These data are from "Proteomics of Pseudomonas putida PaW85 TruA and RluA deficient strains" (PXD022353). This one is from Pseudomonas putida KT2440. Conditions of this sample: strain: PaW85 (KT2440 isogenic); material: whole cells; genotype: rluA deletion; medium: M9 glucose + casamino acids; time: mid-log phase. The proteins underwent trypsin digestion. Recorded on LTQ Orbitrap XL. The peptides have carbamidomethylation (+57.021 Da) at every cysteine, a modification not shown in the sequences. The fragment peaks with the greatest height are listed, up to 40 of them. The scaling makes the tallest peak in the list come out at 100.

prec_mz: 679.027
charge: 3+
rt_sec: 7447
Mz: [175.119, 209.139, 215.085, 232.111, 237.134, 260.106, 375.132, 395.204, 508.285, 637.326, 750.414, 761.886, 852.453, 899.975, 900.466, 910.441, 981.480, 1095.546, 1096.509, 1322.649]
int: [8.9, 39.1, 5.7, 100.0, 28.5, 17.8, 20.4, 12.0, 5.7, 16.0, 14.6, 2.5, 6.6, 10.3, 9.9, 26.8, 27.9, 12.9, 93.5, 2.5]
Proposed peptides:
1. HVYITVNINEGEKYTVR | 0.90
PTMs: none; Formula: C91H143N25O28; Calculated mass: 2034.0534 Da; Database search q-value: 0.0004; Protein match: Outer membrane protein assembly factor BamA (bamA, Q88HI4); Location: 252-268
Labelled peaks:
y1: 175.119
a2: 209.139
b2: 237.134
y13(2+): 761.886
y7: 852.453
y15(2+): 899.975
y9: 1095.546
y11: 1322.649
Another precursor seems to contribute: CVDACIEIGYR, charge 2, m/z 678.31; its peaks: b2 260.106, b3 375.132, y3 395.204, y4 508.285, y5 637.326, y6 750.414, y7 910.441, y8 981.480, y9 1096.509